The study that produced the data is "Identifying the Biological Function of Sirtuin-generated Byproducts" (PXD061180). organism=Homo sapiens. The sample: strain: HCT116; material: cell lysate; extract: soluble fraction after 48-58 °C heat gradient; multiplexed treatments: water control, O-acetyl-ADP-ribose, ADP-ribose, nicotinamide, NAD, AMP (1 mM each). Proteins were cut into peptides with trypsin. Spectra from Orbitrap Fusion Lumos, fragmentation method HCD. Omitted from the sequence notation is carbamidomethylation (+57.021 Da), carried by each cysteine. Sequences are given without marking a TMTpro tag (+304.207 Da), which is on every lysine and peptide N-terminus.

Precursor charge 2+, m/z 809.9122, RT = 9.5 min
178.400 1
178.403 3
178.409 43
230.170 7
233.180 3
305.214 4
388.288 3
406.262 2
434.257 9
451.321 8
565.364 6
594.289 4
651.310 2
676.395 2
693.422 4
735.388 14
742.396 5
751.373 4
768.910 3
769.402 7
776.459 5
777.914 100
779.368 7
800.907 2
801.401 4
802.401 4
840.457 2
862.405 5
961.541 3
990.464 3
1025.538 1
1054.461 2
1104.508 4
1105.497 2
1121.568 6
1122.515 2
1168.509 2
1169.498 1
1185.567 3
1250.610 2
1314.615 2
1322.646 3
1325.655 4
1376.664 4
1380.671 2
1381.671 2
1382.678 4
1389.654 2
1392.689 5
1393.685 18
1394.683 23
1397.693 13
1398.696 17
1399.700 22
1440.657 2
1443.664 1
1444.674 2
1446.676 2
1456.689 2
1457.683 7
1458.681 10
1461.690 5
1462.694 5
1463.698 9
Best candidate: ECGQM[+15.9949]QNK (confidence 0.90)
Elemental formula: C53[13C]14H113N15[15N]4O22S2 | Monoisotopic mass: 1617.8100 Da | Precursor error: -0.1 ppm | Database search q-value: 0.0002 | Observed mass: 1617.810 Da | Order taken from the database: none
Interpreted peaks:
ion	m/z
intact tag	305.214
a1	406.262
b1	434.257
y1	451.321
y2	565.364
b2	594.289
b3	651.310
y3-NH3	676.395
y3	693.422
a4	751.373
y4-CH4SO	776.459
parent-CH4SO 2+	777.914
b4	779.368
parent-H2O 2+	800.907
parent-NH3 2+	801.401
y4	840.457
b5-CH4SO	862.405
y6-CH4SO	961.541
b6-CH4SO	990.464
y6	1025.538
b6	1054.461
b7-CH4SO	1104.508
y7-CH4SO	1121.568
b7	1168.509
y7	1185.567